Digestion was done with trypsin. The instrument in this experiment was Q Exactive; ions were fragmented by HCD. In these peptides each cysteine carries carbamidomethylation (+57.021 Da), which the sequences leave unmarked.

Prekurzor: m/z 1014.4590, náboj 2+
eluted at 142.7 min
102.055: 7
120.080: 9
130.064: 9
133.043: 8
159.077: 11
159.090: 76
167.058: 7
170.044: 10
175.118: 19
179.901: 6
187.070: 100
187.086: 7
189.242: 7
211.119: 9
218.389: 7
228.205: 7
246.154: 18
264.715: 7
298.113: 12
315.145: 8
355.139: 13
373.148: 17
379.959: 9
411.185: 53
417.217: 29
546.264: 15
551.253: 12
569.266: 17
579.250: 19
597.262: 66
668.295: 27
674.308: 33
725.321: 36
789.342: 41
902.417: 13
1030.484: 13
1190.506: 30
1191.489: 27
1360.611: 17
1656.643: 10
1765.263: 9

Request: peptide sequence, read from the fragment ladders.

The uncharged mass of the precursor at m/z 1014.4590 (2+) is 2026.903 Da.

Stepping through the y ions from the C-terminus, beginning from water plus a proton (19.018):
y1 175.118: +156.100 = R
y2 246.154: +71.036 = A
y4 417.217: +171.063 = a gap, perhaps G + N
y5 546.264: +129.047 = E
y6 674.308: +128.044 = Q
y7 789.342: +115.034 = D
y8 902.417: +113.075 = L/I
y9 1030.484: +128.067 = Q
y10 1190.506: +160.022 = C(+57.02)
y12 1360.611: +170.105 = a gap, perhaps A + V, or G + L/I
Delta mass, final y ion to intact peptide (MH+): 667.30 = an unread stretch

b series, N-terminal residue first, counted from a proton (1.007):
b(n) 411.185: +410.178 = an unread stretch
b(n) 597.262: +186.077 = W
b(n) 668.295: +71.033 = A
b(n) 725.321: +57.026 = G

From b 725.321, y 1190.506 and the neutral mass: 113.09 = L/I

These steps get as far as [410.178 Da]WAGLCQLDQE[171.063 Da]AR, leaving the gaps open. Leu and Ile weigh the same, so both are written L.

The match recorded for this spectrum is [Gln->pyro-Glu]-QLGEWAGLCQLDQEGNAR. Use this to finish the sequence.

[Gln->pyro-Glu]-QLGE weighs 410.180, for the gap of 410.178.
GN weighs 171.064, for the gap of 171.063.
Peptide mass: 2026.917 Da (calculated).

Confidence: firm, 99%
Annotated peaks:
175.118  y1 +R
246.154  y2 +A
417.217  y4 +GN
546.264  y5 +E
674.308  y6 +Q
789.342  y7 +D
902.417  y8 +L
1030.484  y9 +Q
1190.506  y10 +C
1360.611  y12 +GL
411.185  b4
597.262  b5 +W
668.295  b6 +A
725.321  b7 +G
579.250  b5-H2O
569.266  a5
187.070  int(GE)
315.145  int(WAG)
355.139  int(GEW-H2O)
373.148  int(GEW)
102.055  immonium E
133.043  immonium C(cam)
159.090  immonium W